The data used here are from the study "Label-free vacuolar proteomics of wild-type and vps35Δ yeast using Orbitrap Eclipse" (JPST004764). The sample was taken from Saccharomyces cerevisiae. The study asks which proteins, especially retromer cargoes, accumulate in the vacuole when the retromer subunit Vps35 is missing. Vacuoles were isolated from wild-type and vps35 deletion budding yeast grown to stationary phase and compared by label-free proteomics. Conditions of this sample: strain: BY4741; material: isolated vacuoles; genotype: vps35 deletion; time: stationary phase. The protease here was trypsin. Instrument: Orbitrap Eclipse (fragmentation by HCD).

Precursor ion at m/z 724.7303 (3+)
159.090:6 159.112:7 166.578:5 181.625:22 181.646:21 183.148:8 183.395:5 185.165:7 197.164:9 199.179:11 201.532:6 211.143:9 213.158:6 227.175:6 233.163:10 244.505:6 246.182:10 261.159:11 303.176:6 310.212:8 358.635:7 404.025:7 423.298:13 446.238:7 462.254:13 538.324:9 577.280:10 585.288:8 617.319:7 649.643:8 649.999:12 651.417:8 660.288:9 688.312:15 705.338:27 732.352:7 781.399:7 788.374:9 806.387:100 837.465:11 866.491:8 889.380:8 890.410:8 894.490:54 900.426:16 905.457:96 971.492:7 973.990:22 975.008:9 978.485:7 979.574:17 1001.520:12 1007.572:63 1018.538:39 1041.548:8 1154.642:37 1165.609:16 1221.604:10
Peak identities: 246.18 [y2 +VK] | 462.25 [y4 +SE] | 577.28 [y5 +D] | 705.34 [y6 +Q] | 806.39 [y7 +T] | 905.46 [y8 +V] | 1018.54 [y9 +L] | 1165.61 [y10 +F] | 211.14 [b2 +IP] | 423.30 [b4 +LV] | 837.47 [b8] | 894.49 [b9 +G] | 1007.57 [b10 +L] | 1154.64 [b11 +F] | 688.31 [y6-17] | 788.37 [y7-18] | 1001.52 [y9-17] | 183.15 [a2] | 866.49 [a9] | 979.57 [a10] | 185.17 [internal LV-28] | 213.16 [internal LV] | 233.16 [internal LF-28] | 261.16 [internal LF] | 310.21 [internal PLV] | 538.32 [internal PLVID]
Possible sequences: {"IPLVIDADGLFLVTQDSEVK": 0.99}
PTMs: none; Chemical formula: C99H162N22O32; Calculated mass: 2171.1726 Da; Precursor mass error: -1.6 ppm; Share of listed intensity explained: 68%; Cleavages seen: 12 of 19; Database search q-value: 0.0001; Source protein: ATP-dependent (S)-NAD(P)H-hydrate dehydratase (NNR2, P36059); Taxon: Saccharomyces cerevisiae; Measured neutral mass: 2171.169 Da; Stretches of unproven order: I1-P2, L3-V4, I5-D8, S17-E18, V19-K20